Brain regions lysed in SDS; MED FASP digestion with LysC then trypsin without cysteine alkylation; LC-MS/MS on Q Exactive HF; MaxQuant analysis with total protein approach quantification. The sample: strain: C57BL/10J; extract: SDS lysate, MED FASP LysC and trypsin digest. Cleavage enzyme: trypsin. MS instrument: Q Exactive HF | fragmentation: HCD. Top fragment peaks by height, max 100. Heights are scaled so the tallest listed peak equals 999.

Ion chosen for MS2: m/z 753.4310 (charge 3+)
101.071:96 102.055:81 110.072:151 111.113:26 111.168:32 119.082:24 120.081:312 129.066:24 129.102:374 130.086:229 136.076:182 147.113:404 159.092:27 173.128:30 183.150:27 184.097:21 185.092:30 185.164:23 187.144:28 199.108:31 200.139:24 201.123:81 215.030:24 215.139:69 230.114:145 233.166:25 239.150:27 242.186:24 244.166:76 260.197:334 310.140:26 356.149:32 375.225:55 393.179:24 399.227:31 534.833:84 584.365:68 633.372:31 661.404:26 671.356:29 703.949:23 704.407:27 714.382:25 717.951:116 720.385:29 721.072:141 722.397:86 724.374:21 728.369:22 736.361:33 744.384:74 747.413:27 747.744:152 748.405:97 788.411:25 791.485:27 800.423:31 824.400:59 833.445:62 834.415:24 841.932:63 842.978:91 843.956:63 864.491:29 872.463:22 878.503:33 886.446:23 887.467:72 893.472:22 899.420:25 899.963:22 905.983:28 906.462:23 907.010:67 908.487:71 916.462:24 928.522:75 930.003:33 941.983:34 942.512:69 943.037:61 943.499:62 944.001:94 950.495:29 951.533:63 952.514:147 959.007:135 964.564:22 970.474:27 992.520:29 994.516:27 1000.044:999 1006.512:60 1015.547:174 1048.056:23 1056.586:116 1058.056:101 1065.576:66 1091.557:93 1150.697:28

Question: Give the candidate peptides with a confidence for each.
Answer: VRTIIIRSEVPGIFCAGADLK [0.99]

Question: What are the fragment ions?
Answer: int(AG-28) = 101.071 | Imm-E = 102.055 | b2-17^2+ = 120.081 | int(AG) = 129.066 | y1-18 = 129.102 | y1-17 = 130.086 | y1 = 147.113 | int(TI-28) = 187.144 | int(TI) = 215.139 | b2-17 = 239.150 | y2-18 = 242.186 | y2 = 260.197 | y3 = 375.225 | b9^2+ = 534.833 | b10^2+ = 584.365 | b12^2+ = 661.404 | b13^2+ = 717.951 | b14^2+ = 791.485 | y8 = 824.400 | b15^2+ = 842.978 | b16^2+ = 878.503 | b17^2+ = 907.010 | y18^2+ = 951.533 | y10 = 994.516 | b19^2+ = 1000.044 | b20^2+ = 1056.586 | y11 = 1091.557 | b10-17 = 1150.697

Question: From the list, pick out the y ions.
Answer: y1, y2, y3, y8, y10, y11 and y18.

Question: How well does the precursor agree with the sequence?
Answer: Theoretical m/z = 753.4278, thus error = +4.2 ppm.